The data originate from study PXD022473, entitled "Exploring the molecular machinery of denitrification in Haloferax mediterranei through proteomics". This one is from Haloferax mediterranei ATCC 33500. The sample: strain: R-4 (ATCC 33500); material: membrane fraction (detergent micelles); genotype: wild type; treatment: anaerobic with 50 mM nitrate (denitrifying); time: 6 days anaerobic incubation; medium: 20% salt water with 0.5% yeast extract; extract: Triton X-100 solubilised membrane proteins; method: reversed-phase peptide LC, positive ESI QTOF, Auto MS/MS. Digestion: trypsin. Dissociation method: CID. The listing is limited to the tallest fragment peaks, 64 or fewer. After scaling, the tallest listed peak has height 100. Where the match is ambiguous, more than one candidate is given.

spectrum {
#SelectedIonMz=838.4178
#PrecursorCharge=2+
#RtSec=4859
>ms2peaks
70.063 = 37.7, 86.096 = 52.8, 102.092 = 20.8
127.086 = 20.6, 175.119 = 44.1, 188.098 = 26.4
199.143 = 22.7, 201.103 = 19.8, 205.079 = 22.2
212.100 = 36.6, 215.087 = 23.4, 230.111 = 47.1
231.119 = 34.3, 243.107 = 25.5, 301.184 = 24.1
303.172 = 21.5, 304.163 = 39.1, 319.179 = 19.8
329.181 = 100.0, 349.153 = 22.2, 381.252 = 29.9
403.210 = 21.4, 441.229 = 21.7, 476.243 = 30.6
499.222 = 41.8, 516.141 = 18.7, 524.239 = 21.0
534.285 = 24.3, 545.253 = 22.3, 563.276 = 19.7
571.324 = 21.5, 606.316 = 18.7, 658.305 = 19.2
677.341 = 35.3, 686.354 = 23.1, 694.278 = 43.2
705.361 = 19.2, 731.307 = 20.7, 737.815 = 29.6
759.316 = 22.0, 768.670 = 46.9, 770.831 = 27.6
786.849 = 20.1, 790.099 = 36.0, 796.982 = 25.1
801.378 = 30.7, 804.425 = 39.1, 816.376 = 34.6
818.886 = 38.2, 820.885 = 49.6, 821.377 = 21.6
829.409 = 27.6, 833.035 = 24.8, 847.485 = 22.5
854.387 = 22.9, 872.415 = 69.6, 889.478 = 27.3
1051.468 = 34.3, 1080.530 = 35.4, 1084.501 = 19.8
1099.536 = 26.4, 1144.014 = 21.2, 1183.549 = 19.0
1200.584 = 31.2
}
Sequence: [Carbamyl]-SVVFTNLADDPAVER
P(correct): 90%
Next best: none found
Modified residues: carbamylation on the N-terminus | Calculated mass: 1674.8213 Da | Explained intensity: 38% | Source protein: A-type ATP synthase subunit B (atpB, I3R1D2) | Protein positions: 210-224 | Observed mass: 1674.821 Da | Order taken from the database: S1-V2, N6-L7, P11-V13
Peak annotations: 175.119 -> y1; 304.163 -> y2; 571.324 -> y5; 686.354 -> y6; 801.378 -> y7; 872.415 -> y8; 1099.536 -> y10; 1200.584 -> y11; 230.111 -> b2; 329.181 -> b3; 476.243 -> b4; 804.425 -> b7; 854.387 -> y8-H2O; 1183.549 -> y11-NH3; 212.100 -> b2-H2O; 301.184 -> a3; 829.409 -> precursor-H2O 2+; 70.063 -> immonium P; 86.096 -> immonium L/I